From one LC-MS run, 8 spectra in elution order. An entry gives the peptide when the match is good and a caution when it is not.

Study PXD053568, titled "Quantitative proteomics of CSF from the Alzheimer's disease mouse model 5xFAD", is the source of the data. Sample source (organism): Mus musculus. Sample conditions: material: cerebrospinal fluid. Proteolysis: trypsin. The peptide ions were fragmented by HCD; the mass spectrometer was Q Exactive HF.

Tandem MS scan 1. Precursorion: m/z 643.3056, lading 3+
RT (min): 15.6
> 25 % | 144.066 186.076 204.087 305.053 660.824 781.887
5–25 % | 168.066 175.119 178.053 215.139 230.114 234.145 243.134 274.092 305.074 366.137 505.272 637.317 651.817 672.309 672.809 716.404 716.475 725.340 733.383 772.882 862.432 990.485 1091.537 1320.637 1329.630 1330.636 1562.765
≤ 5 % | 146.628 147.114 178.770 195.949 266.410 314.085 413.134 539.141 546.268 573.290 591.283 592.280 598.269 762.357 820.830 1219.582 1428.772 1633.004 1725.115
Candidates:
1. IETQTQEEVRDSK plus O-linked sugar of composition HexNAc1Hex1 (+365.132 Da), site not determined: high, 90%
Fragment ions: Y0++ (781.887) | oxonium HexNAc (204.087) | oxonium HexNAc-H2O (186.076) | oxonium HexNAc fragment (144.066) | y11++ (660.824) | y2 (234.145) | b2 (243.134) | a2 (215.139) | oxonium HexNAc-2H2O (168.066) | b11 M+1 (1330.636) | y11 (1320.637) | y9 (1091.537) | y7 (862.432) | internal-TQ (230.114) | y8 (990.485) | y6 (733.383) | y12++ (725.340) | b11 (1329.630) | Y0 (1562.765) | y11-H2O++ (651.817) | y4 (505.272) | oxonium HexHexNAc (366.137) | y1 (147.114) | y9++ (546.268) | y10 (1219.582) | b5 (573.290)

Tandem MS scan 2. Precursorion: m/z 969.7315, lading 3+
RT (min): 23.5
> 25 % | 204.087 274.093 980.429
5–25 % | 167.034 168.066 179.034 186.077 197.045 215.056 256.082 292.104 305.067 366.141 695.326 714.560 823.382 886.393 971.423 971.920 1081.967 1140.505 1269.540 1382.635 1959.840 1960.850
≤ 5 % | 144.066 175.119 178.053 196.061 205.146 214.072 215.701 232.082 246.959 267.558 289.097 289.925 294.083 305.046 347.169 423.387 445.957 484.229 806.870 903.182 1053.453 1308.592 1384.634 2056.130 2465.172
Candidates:
1. STC(+57.02)QTLESTEQPNHGDR with O-linked sugar of composition HexNAc1Hex1NeuAc2 (+947.323 Da); the site is not settled: high, 90%
Fragment ions: Y0++ (980.429) | oxonium NeuAc-H2O (274.093) | oxonium HexNAc (204.087) | y6 (695.326) | oxonium HexNAc-H2O (186.077) | oxonium NeuAc (292.104) | y10 (1140.505) | Y0 M+1 (1960.850) | y11 (1269.540) | oxonium HexNAc-2H2O (168.066) | y7 (823.382) | oxonium HexHexNAc (366.141) | Y0 (1959.840) | y15++ (886.393) | y12 (1382.635) | Y1++ (1081.967) | oxonium HexNAc fragment (144.066) | y4 (484.229) | y1 (175.119) | internal-C(+57.02)Q (289.097) | y3 (347.169)

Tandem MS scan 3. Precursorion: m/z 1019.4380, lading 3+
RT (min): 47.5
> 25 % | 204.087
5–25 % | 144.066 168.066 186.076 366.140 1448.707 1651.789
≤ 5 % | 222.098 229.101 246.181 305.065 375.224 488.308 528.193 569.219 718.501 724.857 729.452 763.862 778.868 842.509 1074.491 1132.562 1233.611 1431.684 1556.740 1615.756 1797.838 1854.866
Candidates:
1. N(+1606.59)TTC(+57.02)QDLQIEVK as its M+1 isotope: high, 90%
Fragment ions: oxonium HexNAc (204.087) | oxonium HexNAc-H2O (186.076) | oxonium HexNAc-2H2O (168.066) | Y1 (1651.789) | oxonium HexHexNAc (366.140) | Y0 (1448.707) | oxonium HexNAc fragment (144.066) | Y0++ (724.857) | Y1+Fuc (1797.838) | oxonium Hex2HexNAc (528.193) | y10 (1233.611) | y6 (729.452) | y9 (1132.562) | y4 (488.308) | y3 (375.224) | Y2 (1854.866) | y2 (246.181) | b9 (1074.491)

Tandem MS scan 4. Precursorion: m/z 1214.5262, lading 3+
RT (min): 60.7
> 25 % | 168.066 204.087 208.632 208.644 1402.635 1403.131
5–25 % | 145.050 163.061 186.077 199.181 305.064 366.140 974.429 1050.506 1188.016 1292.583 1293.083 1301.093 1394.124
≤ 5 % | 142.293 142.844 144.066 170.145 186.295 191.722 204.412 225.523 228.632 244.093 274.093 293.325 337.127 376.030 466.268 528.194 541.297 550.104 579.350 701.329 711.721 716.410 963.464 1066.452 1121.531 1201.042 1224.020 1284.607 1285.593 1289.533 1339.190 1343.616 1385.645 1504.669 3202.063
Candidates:
1. ILDQAC(+57.02)GTDNQTYASSC(+57.02)HLFATK plus an N-glycan near 1038 Da; its composition is open, taking the precursor as the M+2 isotope peak: high, 90%
Fragment ions: oxonium HexNAc (204.087) | Y1++ M+1 (1403.131) | oxonium HexNAc-2H2O (168.066) | Y1++ (1402.635) | oxonium HexNAc-H2O (186.077) | Y0++ (1301.093) | oxonium HexHexNAc (366.140) | y9 (1050.506) | b9 (974.429) | y21++ (1188.016) | a2 (199.181) | y4 (466.268) | y10 (1121.531) | y19++ (1066.452) | oxonium Hex2HexNAc (528.194) | y12 (1385.645) | oxonium HexNAc fragment (144.066) | y8 (963.464) | y11 (1284.607) | y6 (716.410) | internal-DQ (244.093) | b6 (701.329) | y5 (579.350) | b5 (541.297)

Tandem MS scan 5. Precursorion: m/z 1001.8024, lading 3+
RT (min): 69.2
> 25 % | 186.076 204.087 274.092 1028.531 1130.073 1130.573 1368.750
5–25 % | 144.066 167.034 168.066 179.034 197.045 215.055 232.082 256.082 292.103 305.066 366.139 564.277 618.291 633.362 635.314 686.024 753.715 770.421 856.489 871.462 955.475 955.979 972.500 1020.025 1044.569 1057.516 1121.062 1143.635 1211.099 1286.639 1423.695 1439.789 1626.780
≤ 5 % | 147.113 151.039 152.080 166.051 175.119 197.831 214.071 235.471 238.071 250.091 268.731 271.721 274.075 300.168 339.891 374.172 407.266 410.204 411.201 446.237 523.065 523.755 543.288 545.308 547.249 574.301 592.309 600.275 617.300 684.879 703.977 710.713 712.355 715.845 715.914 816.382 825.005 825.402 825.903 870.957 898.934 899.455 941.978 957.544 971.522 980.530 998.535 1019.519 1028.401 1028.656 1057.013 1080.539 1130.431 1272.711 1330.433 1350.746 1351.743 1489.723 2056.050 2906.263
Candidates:
1. VSEARPSTMVVEHPEFLK + O-linked sugar of composition HexNAc1Hex1NeuAc2 (+947.323 Da) (site open): high, 90%
Fragment ions: Y0++ (1028.531) | Y1++ M+1 (1130.573) | oxonium NeuAc-H2O (274.092) | Y1++ (1130.073) | oxonium HexNAc (204.087) | oxonium HexNAc-H2O (186.076) | y5 (633.362) | oxonium NeuAc (292.103) | Y0+++ (686.024) | oxonium HexNAc fragment (144.066) | oxonium HexNAc-2H2O (168.066) | b17++ M+1 (955.979) | oxonium HexHexNAc (366.139) | y6 (770.421) | b13 (1423.695) | b12 (1286.639) | Y1+++ (753.715) | b12-NH3++ (635.314) | b17++ (955.475) | y15++ M+1 (871.462) | b16++ (898.934) | y8-H2O (980.530) | y1 (147.113) | y7 (899.455) | y8 (998.535) | b13++ (712.355) | b15++ M+1 (825.903) | Y0 (2056.050) | y15++ (870.957) | b15++ (825.402) | y3 (407.266) | b5 (543.288) | internal-PEF (374.172)

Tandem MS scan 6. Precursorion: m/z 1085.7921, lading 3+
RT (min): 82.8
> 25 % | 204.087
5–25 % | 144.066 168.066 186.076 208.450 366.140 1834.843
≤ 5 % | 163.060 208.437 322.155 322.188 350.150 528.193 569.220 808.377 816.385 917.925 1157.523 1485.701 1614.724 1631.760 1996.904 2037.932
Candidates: unknown

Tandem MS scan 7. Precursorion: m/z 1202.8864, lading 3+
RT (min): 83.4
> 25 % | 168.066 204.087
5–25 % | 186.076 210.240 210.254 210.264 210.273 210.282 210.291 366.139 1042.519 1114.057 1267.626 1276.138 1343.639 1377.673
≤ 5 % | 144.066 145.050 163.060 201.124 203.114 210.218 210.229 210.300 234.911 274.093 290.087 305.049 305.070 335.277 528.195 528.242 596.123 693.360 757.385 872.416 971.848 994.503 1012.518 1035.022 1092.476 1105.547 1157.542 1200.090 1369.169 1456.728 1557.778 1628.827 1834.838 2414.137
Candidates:
1. DLQGNPIAN(+1054.37)ATISVDGIDHDVTSAK as its M+1 isotope: high, 90%
Fragment ions: oxonium HexNAc (204.087) | oxonium HexNAc-2H2O (168.066) | oxonium HexHexNAc (366.139) | oxonium HexNAc-H2O (186.076) | Y1++ (1377.673) | Y0++ (1276.138) | y13 (1343.639) | y10 (1042.519) | oxonium HexNAc fragment (144.066) | y20++ (1012.518) | b5 (528.242) | y14 (1456.728) | y7 (757.385) | oxonium Hex2HexNAc (528.195) | y16 (1628.827) | b10 (994.503) | y15 (1557.778) | y11 (1157.542) | a2 (201.124) | y8 (872.416)

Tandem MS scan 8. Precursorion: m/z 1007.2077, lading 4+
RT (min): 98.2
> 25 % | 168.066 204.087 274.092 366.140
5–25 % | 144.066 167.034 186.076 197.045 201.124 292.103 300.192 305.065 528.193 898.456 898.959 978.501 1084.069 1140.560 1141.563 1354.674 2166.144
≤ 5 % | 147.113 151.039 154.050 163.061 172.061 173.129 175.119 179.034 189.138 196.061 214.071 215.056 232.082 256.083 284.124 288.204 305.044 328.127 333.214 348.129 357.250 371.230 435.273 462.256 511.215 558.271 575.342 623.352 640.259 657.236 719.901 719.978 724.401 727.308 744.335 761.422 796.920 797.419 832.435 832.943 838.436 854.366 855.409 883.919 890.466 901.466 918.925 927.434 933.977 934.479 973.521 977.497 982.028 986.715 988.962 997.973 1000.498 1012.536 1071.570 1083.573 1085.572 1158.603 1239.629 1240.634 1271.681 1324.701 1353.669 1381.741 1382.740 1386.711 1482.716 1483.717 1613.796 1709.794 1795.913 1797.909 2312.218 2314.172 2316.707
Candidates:
1. TVVAPSTEGGLNLTSTFLR plus an N-glycan near 2061 Da; its composition is open, taking the precursor as the M+2 isotope peak: high, 90%
Fragment ions: oxonium HexNAc (204.087) | oxonium HexHexNAc (366.140) | oxonium HexNAc-2H2O (168.066) | oxonium HexNAc-H2O (186.076) | Y1 (2166.144) | b3 (300.192) | Y1++ M+1 (1084.069) | oxonium Hex2HexNAc (528.193) | b2 (201.124) | oxonium HexNAc fragment (144.066) | a2 (173.129) | b4 (371.230) | Y1++ (1083.573) | y6 (724.401) | y5 (623.352) | Y0++ (982.028) | y15++ M+1 (797.419) | y16++ M+1 (832.943) | y1 (175.119) | y15++ (796.920) | y2 (288.204) | b11 (1012.536) | y16++ (832.435) | y3 (435.273)